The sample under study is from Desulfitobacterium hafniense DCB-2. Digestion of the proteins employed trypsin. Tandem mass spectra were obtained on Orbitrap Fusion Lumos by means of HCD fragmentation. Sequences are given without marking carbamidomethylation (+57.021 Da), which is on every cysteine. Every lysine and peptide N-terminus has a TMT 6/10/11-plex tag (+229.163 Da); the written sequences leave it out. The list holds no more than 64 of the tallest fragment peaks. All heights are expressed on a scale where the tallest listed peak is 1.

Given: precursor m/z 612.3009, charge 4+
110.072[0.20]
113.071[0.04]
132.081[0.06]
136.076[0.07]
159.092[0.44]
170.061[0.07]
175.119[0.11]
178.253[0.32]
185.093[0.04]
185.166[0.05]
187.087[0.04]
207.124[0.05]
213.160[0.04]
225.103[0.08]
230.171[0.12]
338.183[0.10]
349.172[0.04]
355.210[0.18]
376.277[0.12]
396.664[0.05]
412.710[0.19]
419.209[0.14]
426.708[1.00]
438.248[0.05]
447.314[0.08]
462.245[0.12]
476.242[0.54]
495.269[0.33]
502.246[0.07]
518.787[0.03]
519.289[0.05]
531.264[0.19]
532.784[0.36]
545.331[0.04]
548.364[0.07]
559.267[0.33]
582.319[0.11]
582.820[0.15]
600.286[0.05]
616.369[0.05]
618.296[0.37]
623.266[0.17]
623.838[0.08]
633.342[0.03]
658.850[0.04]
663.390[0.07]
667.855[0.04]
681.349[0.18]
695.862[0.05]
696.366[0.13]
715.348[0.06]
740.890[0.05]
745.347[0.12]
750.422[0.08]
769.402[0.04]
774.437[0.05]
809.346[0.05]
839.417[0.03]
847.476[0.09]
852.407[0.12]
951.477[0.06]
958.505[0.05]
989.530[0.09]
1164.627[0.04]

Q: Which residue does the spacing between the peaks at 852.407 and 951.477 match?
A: Gap 99.070: valine (V), residue mass 99.068.

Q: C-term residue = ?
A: Residue: arginine (R).

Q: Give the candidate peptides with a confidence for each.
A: DADSPHVIVTSGAGTWGM(ox)PM(ox)R (prob. 99%)

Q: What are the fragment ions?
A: y_1 175.12, y_3 419.21, y_5 623.27, y_6 809.35, b_3 531.26, b_4 618.30, b_5 715.35, b_6 852.41, b_6^2 426.71, b_7 951.48, b_7^2 476.24, b_8^2 532.78, b_9^2 582.32, y_3-CH4SO 355.21, y_4-CH4SO 502.25, y_5-CH4SO 559.27, y_6-CH4SO 745.35, y_6-NH3^2 396.66, b_4-H2O 600.29, b_10-H2O^2 623.84, b_12-H2O^2 695.86, int(SP) 185.09, int(VI-CO) 185.17, int(VI) 213.16, imm(H) 110.07, imm(W) 159.09, tag ion 230.17, b_9^2 isotope 582.82